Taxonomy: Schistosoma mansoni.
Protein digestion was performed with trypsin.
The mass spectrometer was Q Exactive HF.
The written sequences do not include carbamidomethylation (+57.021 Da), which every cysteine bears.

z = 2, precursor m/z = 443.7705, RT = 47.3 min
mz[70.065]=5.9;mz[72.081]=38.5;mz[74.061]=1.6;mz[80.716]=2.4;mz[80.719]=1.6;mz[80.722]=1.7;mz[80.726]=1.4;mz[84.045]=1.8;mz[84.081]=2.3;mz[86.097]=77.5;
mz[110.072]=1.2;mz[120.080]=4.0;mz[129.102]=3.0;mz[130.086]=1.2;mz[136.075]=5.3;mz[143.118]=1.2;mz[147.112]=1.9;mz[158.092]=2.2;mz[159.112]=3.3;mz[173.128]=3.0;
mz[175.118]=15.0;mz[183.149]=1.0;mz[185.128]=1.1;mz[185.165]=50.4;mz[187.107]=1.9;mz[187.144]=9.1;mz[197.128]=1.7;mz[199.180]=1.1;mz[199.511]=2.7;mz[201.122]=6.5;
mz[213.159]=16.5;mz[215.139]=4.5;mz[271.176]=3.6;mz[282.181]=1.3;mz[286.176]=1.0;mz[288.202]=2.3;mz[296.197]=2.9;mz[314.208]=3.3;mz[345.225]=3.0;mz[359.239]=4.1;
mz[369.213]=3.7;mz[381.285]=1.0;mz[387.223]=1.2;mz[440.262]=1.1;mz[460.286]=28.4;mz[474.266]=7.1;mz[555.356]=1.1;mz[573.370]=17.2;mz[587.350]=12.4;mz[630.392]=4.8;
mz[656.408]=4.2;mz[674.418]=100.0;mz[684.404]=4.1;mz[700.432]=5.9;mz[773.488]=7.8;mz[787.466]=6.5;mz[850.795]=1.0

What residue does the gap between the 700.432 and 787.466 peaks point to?
Difference 87.034, in line with serine (S) (residue mass 87.032).

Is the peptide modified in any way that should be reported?
Negative.

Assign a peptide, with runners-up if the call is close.
VSILEAVR [99%]

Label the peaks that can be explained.
72.081 (immonium V); 84.045 (immonium E-H2O); 86.097 (immonium L/I); 158.092 (y1-NH3); 159.112 (a2); 175.118 (y1); 187.107 (b2); 282.181 (b3-H2O); 345.225 (y3); 474.266 (y4); 587.350 (y5); 700.432 (y6); 787.466 (y7)
Probable co-eluting peptide: LVTLTALR, charge 2, m/z 443.79; its peaks: 213.159 (b2); 288.202 (y2); 314.208 (b3); 359.239 (y3); 460.286 (y4); 573.370 (y5); 674.418 (y6); 773.488 (y7)